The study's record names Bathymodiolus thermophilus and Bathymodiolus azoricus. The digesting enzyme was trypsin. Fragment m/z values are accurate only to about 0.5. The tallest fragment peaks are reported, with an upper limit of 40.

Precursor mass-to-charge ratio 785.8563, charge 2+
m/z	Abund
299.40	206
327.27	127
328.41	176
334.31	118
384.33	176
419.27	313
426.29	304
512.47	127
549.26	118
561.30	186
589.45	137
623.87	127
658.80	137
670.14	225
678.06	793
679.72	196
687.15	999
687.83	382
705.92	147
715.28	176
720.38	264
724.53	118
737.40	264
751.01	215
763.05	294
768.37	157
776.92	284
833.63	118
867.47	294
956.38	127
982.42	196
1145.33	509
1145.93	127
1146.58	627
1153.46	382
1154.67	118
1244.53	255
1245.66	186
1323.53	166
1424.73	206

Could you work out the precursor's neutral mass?
M = (m/z − 1.00728) × 2 = 1569.698 Da.

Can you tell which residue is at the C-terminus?
K, that is, lysine.

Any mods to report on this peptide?
Yes. Modification(s): oxidation on M7.

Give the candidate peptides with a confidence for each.
VVQVYDM[+15.9949]GDEGNTK (0.99)

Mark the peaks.
327.27 b_3
419.27 y_4
426.29 b_4
561.30 a_5
589.45 b_5
678.06 y_12-H2O²⁺
687.15 y_12²⁺
720.38 y_7
776.92 prec-H2O²⁺
867.47 y_8
982.42 y_9
1145.33 y_10
1244.53 y_11
1245.66 y_11 M+1
1323.53 b_12
1424.73 b_13